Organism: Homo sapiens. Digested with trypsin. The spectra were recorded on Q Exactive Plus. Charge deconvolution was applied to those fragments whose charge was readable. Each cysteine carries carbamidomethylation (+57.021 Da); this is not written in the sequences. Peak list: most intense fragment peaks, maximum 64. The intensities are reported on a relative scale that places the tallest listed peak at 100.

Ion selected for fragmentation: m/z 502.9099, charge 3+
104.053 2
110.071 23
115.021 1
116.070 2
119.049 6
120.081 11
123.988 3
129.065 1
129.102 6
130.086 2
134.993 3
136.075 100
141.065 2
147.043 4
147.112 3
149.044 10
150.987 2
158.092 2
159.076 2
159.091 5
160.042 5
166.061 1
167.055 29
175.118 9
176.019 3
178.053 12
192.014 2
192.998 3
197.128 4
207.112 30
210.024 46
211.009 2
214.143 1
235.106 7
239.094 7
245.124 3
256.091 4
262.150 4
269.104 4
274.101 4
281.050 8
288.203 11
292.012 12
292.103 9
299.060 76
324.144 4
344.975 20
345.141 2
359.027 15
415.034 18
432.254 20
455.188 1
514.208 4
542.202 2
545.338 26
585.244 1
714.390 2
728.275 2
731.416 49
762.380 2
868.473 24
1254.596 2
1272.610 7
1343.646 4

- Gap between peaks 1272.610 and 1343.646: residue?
  gap=71.036; residue=alanine (A); residue mass=71.037

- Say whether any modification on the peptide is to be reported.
  Negative.

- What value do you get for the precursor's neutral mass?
  1505.708 Da. Working: subtract the proton mass 1.00728 from the m/z, then multiply by 3.

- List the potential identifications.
  YAGTDMHWIGLSR (almost certain)

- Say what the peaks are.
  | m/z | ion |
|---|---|
| 175.118 | y1 |
| 262.150 | y2 |
| 432.254 | y4 |
| 545.338 | y5 |
| 731.416 | y6 |
| 868.473 | y7 |
| 1272.610 | y11 |
| 1343.646 | y12 |
| 235.106 | b2 |
| 158.092 | y1-17 |
| 245.124 | y2-17 |
| 714.390 | y6-17 |
| 1254.596 | y11-18 |
| 207.112 | a2 |
| 129.065 | int. AG |
| 141.065 | int. GT-18 |
| 159.076 | int. GT |
| 256.091 | int. GTD-18 |
| 269.104 | int. MH |
| 274.101 | int. GTD |
| 324.144 | int. HW |
| 345.141 | int. AGTD |
| 104.053 | immonium M |
| 110.071 | immonium H |
| 136.075 | immonium Y |
| 159.091 | immonium W |

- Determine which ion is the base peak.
  mz=136.075; ion=immonium Y; description=the immonium ion of tyrosine

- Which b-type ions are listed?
  b2.